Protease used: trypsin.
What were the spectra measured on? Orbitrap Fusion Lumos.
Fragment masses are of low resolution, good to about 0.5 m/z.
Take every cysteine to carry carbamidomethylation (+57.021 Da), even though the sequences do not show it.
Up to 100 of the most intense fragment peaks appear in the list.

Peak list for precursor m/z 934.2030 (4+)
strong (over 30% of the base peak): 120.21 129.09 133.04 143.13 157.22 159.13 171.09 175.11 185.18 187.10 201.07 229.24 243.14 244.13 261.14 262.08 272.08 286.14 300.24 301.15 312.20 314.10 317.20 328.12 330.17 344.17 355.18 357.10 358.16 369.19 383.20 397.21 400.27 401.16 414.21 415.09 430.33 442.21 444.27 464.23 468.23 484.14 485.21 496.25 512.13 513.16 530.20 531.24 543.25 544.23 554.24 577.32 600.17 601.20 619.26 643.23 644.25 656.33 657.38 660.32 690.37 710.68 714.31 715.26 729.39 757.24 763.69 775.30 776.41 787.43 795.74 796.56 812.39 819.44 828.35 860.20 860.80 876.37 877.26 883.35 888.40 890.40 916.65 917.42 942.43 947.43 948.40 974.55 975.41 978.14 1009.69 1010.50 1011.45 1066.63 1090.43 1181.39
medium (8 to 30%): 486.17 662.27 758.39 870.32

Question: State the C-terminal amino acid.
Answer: R, arginine.

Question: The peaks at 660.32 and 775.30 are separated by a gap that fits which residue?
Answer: Gap: 114.98 | Match: aspartate (D) | Residue mass: 115.03

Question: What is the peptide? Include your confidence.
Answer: GVCTLEDLADQGIDDLADIEGLTDEKAGELIM(+15.99)AAR (99%)

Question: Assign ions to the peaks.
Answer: a2+ (129.09), y1+ (175.11), y3+ (317.20), y4+ (464.23), b5+ (531.24), y5+ (577.32), b6+ (660.32), y6+ (690.37), b7+ (775.30), y7+ (819.44), b8-H2O+ (870.32), y8+ (876.37), y8+ isotope (877.26), b8+ (888.40), y9+ (947.43), y9+ isotope (948.40), y18++ (974.55), y19++ (1010.50), y20++ (1066.63)

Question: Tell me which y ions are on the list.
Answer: y1, y3, y4, y5, y6, y7, y8, y9, y18, y19 and y20.

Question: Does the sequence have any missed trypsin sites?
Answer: 1, namely after K26.

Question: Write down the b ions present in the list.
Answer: b5, b6, b7 and b8.